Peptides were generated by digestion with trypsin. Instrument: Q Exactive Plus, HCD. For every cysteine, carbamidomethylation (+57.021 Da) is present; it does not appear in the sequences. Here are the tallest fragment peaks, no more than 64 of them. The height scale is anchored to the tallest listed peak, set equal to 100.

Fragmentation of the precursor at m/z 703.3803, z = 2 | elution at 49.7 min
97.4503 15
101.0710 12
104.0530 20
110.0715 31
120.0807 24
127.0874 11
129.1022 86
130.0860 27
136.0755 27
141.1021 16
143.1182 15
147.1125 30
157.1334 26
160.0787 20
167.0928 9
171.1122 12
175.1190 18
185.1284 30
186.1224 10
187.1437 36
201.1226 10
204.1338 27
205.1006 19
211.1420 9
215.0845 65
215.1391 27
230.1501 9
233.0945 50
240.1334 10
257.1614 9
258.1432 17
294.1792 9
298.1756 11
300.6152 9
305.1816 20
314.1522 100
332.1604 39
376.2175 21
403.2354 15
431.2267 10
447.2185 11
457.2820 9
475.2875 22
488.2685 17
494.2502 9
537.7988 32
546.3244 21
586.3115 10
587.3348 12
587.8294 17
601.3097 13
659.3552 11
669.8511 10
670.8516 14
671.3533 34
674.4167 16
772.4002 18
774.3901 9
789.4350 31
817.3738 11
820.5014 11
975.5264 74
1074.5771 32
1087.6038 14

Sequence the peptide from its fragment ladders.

The neutral mass of the precursor (m/z 703.3803, 2+) is 1404.746 Da.

y ions in order from the C-terminus, measured from water plus a proton (19.018):
y1 147.1125: +128.0947 = K
y2 204.1338: +57.0213 = G
y3 305.1816: +101.0478 = T
y4 376.2175: +71.0359 = A
y5 475.2875: +99.0700 = V
y6 546.3244: +71.0369 = A
y7 674.4167: +128.0923 = K
y8 789.4350: +115.0183 = D
y9 975.5264: +186.0914 = W
y10 1074.5771: +99.0507 = V
Remaining mass between the last y ion and MH+: 331.18 = unidentified residues

b ladder from the N-terminus, baseline proton = 1.007:
b2 233.0945: +232.0872 = possibly M + T
b3 332.1604: +99.0659 = V
b4 431.2267: +99.0663 = V

Sequence with mass gaps: [gap 232.0872]VVWDKAVATGK.

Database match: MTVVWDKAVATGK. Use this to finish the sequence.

The gap of 232.0872 is MT, calculated 232.088.
Total: 1404.744 Da calculated, 1404.746 Da from the precursor.

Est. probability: 99%
Fragment annotation: 104.05 imm M, 129.10 y1-H2O, 130.09 y1-NH3, 143.12 internal-AV-CO, 147.11 y1, 171.11 internal-AV, 186.12 y2-H2O, 201.12 internal-TV, 204.13 y2, 205.10 a2, 215.08 b2-H2O, 233.09 b2, 305.18 y3, 314.15 b3-H2O, 332.16 b3, 376.22 y4, 403.24 a4, 431.23 b4, 457.28 y5-H2O, 475.29 y5, 488.27 y9²⁺, 537.80 y10²⁺, 546.32 y6, 587.33 y11²⁺, 674.42 y7, 789.44 y8, 975.53 y9, 1074.58 y10